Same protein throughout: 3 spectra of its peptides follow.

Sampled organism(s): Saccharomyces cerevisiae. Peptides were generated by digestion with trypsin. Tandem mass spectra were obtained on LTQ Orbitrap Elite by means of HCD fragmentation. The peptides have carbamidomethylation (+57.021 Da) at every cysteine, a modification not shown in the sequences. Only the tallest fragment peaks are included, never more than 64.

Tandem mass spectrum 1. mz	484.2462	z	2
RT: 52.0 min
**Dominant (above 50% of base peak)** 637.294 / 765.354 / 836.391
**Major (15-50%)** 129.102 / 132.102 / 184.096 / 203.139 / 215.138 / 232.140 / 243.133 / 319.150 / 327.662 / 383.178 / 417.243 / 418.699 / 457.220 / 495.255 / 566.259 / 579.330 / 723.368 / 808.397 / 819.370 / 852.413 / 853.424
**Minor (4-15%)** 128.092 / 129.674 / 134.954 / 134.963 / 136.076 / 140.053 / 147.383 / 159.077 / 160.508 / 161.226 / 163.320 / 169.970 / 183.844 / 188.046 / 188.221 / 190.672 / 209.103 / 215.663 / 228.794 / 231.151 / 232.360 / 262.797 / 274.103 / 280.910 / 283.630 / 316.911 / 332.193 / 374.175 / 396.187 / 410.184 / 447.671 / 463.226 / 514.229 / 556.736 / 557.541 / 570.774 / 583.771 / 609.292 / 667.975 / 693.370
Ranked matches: {"AHEK[Succinyl]AQAL": "fairly confident"}
Fragment ions:
ion	m/z
y1	132.102
y2	203.139
b2	209.103
b4(2+)	283.630
b5(2+)	319.150
b6-H2O(2+)	374.175
b6(2+)	383.178
b7-NH3(2+)	410.184
b7(2+)	418.699
b4	566.259
b5	637.294
b6	765.354
a7	808.397
b7-NH3	819.370
b7	836.391

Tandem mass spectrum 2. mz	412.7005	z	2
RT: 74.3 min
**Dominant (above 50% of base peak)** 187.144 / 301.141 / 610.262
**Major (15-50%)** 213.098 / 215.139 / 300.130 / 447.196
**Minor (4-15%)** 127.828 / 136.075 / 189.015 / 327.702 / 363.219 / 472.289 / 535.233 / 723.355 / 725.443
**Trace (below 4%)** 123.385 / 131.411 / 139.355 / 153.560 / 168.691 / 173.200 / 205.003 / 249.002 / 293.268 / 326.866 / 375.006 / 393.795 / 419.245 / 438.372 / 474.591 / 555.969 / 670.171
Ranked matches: {"TLYFSHG": "confident"}
Fragment ions:
ion	m/z
immonium Y	136.075
a2	187.144
y2	213.098
b2	215.139
y3	300.130
y4	447.196
int YFSH	535.233
y5	610.262

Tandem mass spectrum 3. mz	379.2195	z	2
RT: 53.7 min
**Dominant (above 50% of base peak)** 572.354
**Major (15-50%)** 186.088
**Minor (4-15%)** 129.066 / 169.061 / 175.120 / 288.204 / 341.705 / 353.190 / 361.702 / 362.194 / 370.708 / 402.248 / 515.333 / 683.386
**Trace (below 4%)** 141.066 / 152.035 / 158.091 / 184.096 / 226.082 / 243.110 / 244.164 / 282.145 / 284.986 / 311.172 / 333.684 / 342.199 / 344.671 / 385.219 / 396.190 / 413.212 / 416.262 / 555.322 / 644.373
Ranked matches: {"GQGLNLR": "confident"}
Fragment ions:
ion	m/z
a2	158.091
b2-NH3	169.061
y1	175.120
b2	186.088
b3-NH3	226.082
b3	243.110
y2	288.204
y6-NH3(2+)	342.199
p-NH3(2+)	370.708
y3-NH3	385.219
y3	402.248
y4	515.333
y5-NH3	555.322
y5	572.354
y6-NH3	683.386

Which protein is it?
Ketol-acid reductoisomerase, mitochondrial (ILV5, P06168).

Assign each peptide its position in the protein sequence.
GQGLNLR (91-97), TLYFSHG (166-172), AHEKAQAL (227-234).

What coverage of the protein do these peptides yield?
22 of 395 residues covered (6%).